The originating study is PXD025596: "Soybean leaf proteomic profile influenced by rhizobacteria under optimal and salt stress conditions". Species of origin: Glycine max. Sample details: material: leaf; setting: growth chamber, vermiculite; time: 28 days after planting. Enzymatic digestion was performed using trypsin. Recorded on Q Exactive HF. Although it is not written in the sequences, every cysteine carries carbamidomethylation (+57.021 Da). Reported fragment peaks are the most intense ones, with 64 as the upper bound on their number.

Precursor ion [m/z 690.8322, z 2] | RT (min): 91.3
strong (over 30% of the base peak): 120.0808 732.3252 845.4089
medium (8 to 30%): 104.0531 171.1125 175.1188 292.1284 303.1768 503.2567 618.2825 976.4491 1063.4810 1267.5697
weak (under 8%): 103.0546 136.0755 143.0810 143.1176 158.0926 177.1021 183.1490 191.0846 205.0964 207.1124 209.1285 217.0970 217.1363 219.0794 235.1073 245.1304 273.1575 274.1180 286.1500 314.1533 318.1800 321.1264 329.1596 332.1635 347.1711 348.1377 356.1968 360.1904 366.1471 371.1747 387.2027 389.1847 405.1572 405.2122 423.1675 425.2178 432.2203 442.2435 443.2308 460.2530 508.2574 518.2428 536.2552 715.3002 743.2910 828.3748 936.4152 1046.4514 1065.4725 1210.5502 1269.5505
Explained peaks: immonium M at 104.0531 | immonium F at 120.0808 | a2 at 143.1176 | y1-NH3 at 158.0926 | b2 at 171.1125 | y1 at 175.1188 | internal-GF-CO at 177.1021 | internal-SM-CO at 191.0846 | internal-GF at 205.0964 | internal-FS-CO at 207.1124 | internal-FS-H2O at 217.0970 | internal-MI-CO at 217.1363 | internal-SM at 219.0794 | internal-FS at 235.1073 | internal-MI at 245.1304 | internal-GFS-H2O at 274.1180 | y2-NH3 at 286.1500 | internal-GFS at 292.1284 | y2 at 303.1768 | internal-SMI-H2O at 314.1533 | b3 at 318.1800 | internal-SMI at 332.1635 | internal-FSM-H2O at 348.1377 | internal-FSM at 366.1471 | b4-H2O at 387.2027 | b4 at 405.2122 | internal-GFSM at 423.1675 | y3 at 432.2203 | y4 at 503.2567 | a5 at 508.2574 | b5-H2O at 518.2428 | b5 at 536.2552 | y5 at 618.2825 | y6-NH3 at 715.3002 | y6 at 732.3252 | y7-NH3 at 828.3748 | y7 at 845.4089 | y8 at 976.4491 | y9-NH3 at 1046.4514 | y9 at 1063.4810 | y10 at 1210.5502 | y11 at 1267.5697
Candidate peptides:
- IGFSMINDAEQR [99%]
Theoretical neutral mass: 1379.6503 Da; Share of listed intensity explained: 88%; Cleavages seen: 11 of 11; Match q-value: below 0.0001; Neutral mass: 1379.650 Da; Residues whose order the peaks leave open: none